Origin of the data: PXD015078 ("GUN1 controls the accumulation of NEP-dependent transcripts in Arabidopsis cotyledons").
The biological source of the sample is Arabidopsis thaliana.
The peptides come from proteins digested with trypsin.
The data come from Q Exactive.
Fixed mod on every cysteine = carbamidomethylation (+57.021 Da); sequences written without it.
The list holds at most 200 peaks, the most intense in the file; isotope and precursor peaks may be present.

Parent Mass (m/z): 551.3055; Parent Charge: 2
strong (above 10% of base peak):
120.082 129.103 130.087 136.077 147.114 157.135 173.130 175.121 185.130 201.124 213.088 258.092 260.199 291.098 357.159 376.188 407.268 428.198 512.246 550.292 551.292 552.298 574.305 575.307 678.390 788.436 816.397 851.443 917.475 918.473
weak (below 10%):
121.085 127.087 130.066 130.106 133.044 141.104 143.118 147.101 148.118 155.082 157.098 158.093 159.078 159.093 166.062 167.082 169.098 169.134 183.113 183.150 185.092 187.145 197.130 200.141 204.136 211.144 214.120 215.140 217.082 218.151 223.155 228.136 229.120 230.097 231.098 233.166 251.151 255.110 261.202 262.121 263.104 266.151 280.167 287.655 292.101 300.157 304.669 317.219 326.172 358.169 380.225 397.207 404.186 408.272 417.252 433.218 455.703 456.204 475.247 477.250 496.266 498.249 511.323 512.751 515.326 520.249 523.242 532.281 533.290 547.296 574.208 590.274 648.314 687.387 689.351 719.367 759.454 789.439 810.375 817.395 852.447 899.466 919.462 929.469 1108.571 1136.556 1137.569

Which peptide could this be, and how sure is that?
AIETIPCVAK (99%)

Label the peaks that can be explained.
y1-H2O (129.103), y1-NH3 (130.087), y1-H2O iso1 (130.106), immonium C(cam) (133.044), y1 (147.114), y1 iso1 (148.118), a2 (157.135), b2 (185.130), y2-H2O (200.141), y2-NH3 (201.124), y2 (218.151), y5 2+ (287.655), y3 (317.219), internal-PCV (357.159), b4-H2O (397.207), internal-PCVA (428.198), y4 (477.250), y5 (574.305), y5 iso1 (575.307), y6 (687.387), y7 (788.436), y7 iso1 (789.439), y8-H2O (899.466), y8 (917.475), y8 iso1 (918.473)

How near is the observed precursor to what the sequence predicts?
The expected m/z is 551.3023, making the error +5.9 ppm.